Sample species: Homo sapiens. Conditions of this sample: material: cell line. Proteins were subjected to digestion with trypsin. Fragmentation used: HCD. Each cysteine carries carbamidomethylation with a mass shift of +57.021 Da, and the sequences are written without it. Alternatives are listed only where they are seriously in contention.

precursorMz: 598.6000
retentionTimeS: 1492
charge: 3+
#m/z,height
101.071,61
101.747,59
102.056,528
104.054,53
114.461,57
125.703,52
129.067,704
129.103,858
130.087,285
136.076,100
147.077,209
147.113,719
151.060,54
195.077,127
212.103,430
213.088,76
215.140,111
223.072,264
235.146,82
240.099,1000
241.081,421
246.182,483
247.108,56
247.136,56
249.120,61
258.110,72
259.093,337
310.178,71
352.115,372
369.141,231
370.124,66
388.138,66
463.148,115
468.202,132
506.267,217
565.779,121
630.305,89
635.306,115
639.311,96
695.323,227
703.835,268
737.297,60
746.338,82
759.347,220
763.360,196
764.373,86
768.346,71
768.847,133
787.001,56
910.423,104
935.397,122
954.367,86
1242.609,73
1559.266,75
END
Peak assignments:
* 147.113 = y1 +K
* 246.182 = y2 +V
* 506.267 = y4 +ME
* 635.306 = y5 +E
* 763.360 = y6 +Q
* 639.311 = y10²⁺
* 703.835 = y11²⁺ +E
* 768.346 = y12²⁺ +E
* 258.110 = b2 +EQ
* 129.103 = y1-H2O
* 130.087 = y1-NH3
* 746.338 = y6-NH3
* 565.779 = y9-H2O²⁺
* 630.305 = y10-H2O²⁺
* 695.323 = y11-NH3²⁺
* 759.347 = y12-H2O²⁺
* 240.099 = b2-H2O
* 241.081 = b2-NH3
* 369.141 = b3-H2O
* 370.124 = b3-NH3
* 102.056 = a1
* 259.093 = EE internal
* 388.138 = EEE internal
* 101.071 = immonium Q
* 104.054 = immonium M
* 768.847 = y12²⁺+i
Candidates:
#1 EQEEEEQKQEMEVK at M+1 (65%)
#2 EQ(deam)EEEEQKQEMEVK (20%)
The extra dalton could be deamidation or an isotope peak.
Protein: Pinin (PNN, Q9H307)
Location: 352-365
Species: Homo sapiens